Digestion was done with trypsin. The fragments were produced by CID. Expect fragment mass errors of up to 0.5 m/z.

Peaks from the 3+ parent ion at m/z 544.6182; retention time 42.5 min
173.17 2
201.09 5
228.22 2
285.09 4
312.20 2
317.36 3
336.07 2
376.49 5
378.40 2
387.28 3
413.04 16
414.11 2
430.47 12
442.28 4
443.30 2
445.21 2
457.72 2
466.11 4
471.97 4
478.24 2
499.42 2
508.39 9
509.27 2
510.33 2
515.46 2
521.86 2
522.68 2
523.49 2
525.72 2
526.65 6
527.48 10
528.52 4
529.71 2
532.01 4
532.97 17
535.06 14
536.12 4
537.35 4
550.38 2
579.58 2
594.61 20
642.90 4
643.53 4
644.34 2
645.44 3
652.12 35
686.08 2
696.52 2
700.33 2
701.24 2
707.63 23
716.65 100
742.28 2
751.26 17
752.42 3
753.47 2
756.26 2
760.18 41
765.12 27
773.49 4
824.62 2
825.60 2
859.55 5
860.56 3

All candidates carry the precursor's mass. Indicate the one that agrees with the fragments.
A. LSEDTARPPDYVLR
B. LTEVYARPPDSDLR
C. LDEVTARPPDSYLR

Answer A: LSEDTARPPDYVLR. Matched b and y ions per candidate: 12 for A, 5 for B and 3 for C.

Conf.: 99%
Identified fragments:
| m/z | ion |
|---|---|
| 201.09 | b_2 |
| 312.20 | b_3-H2O |
| 430.47 | y_7²⁺ |
| 445.21 | b_4 |
| 508.39 | y_8²⁺ |
| 532.97 | b_10-H2O²⁺ |
| 535.06 | y_9-H2O²⁺ |
| 594.61 | y_10²⁺ |
| 652.12 | y_11²⁺ |
| 707.63 | y_12-H2O²⁺ |
| 716.65 | y_12²⁺ |
| 751.26 | y_13-H2O²⁺ or y_13-NH3²⁺ |
| 760.18 | y_13²⁺ |
| 773.49 | b_7 |
| 859.55 | y_7 |
| 860.56 | y_7 isotope |